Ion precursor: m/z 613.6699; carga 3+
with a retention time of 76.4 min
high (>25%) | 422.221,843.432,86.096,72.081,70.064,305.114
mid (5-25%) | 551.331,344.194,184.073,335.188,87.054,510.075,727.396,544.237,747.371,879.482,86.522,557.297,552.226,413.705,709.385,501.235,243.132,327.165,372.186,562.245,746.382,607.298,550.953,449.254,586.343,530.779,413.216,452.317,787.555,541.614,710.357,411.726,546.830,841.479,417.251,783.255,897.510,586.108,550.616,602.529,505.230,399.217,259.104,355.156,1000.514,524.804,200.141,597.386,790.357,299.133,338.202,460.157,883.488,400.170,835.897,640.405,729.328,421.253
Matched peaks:
mz,ion
70.064,imm P
72.081,imm V
86.096,imm L/I
243.132,IE internal
259.104,b3
299.133,PNS internal
344.194,a4
355.156,b4-NH3
372.186,b4
413.216,y7-H2O++
413.705,y7-NH3++
422.221,y7++
501.235,b5
709.385,b7-H2O
727.396,b7
746.382,y6
843.432,y7
879.482,b9-H2O
897.510,b9
Call: GSNIELILGVPNSELQR (fairly high)
Formula: C79H135N23O27
Monoisotopic mass: 1837.9898 Da
Mass error: -1.0 ppm
Backbone bonds with an ion: 7 of 16
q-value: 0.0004
Observed mass: 1837.988 Da

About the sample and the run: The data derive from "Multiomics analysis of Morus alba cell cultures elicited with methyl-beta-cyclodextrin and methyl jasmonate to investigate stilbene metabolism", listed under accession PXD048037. Origin (species): Morus alba. Experimental condition: material: suspension culture cells; extract: total protein, phenol extraction, tryptic digest; time: 24 h. Proteins were digested with trypsin. Precursors were fragmented using CID; instrument: 6550 iFunnel Q-TOF LC/MS.